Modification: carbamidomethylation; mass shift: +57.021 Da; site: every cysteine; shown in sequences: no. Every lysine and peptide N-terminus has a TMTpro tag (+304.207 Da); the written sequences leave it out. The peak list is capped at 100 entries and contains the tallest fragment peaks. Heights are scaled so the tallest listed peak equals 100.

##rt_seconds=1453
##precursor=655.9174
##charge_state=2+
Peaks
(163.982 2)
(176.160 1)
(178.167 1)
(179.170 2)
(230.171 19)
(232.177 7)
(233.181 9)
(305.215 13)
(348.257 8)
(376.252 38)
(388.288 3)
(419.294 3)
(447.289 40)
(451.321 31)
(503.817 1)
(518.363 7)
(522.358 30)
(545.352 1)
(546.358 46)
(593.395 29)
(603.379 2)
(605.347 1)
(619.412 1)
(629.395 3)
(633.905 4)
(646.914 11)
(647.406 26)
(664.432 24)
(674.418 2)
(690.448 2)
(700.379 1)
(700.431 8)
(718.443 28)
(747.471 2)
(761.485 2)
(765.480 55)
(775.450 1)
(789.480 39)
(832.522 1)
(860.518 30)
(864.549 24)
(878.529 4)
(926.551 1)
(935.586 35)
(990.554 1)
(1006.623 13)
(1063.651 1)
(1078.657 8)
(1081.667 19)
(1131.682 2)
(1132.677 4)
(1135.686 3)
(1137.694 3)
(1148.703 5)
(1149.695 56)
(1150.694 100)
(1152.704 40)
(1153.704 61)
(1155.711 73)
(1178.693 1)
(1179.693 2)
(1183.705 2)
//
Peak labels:
ion	m/z
y1 +K	451.321
y2 +A	522.358
y3 +A	593.395
y4 +A	664.432
y5 +T	765.480
y6 +V	864.549
y7 +A	935.586
b1 +A	376.252
b2 +A	447.289
b3 +V	546.358
b4 +T	647.406
b5 +A	718.443
b6 +A	789.480
b7 +A	860.518
y5-H2O	747.471
b4-H2O	629.395
b5-H2O	700.431
a1	348.257
a2	419.294
a3	518.363
a4	619.412
a5	690.448
a6	761.485
a7	832.522
parent-H2O++	646.914
cleaved tag	305.215
Leading candidate: AAVTAAAK 99%
Calculated monoisotopic mass: 1309.8215 Da; Error: -0.9 ppm; Intensity explained: 54%; Cleavages seen: 7 of 7; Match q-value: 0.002; Taxon: Mus musculus; Neutral mass: 1309.820 Da; Order not fixed by the main ion series: none

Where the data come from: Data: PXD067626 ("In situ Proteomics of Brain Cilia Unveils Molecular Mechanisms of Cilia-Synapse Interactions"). The sample analysed here came from Mus musculus. The sample: extract: streptavidin-enriched biotinylated proteins; fraction: fraction 8. Enzyme: trypsin. Ions fragmented via HCD.